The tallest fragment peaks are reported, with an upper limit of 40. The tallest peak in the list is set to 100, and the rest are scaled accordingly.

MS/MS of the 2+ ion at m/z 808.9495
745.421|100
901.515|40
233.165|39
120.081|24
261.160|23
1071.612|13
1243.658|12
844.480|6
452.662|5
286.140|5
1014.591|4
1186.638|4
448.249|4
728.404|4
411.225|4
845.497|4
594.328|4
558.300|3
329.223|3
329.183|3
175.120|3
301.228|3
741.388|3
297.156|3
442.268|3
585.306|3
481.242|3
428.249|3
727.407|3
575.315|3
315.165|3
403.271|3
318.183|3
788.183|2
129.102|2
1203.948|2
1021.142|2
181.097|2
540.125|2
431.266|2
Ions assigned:
y1 175.120
y4 448.249
y7 745.421
y8 844.480
y9 901.515
y10 1014.591
y11 1071.612
y12 1186.638
y13 1243.658
b2 261.160
b4 431.266
y7-H2O 727.407
b6-H2O 585.306
a2 233.165
a4 403.271
internal LGD 286.140
F immonium 120.081
Leading candidate: LFLGDGLGVPTVTATR
Posterior probability: 90%
Modified residues: none; Error: -5.5 ppm; Intensity explained: 81%; Bonds covered: 10 of 15; Protein: Intestinal-type alkaline phosphatase (ALPI, P09923); Protein positions: 57-72; Taxon: Homo sapiens; Observed mass: 1615.884 Da; Order not fixed by the main ion series: L1-F2, P10-V12, T13-T15

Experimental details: Organism(s): Homo sapiens. Fragmentation technique: HCD.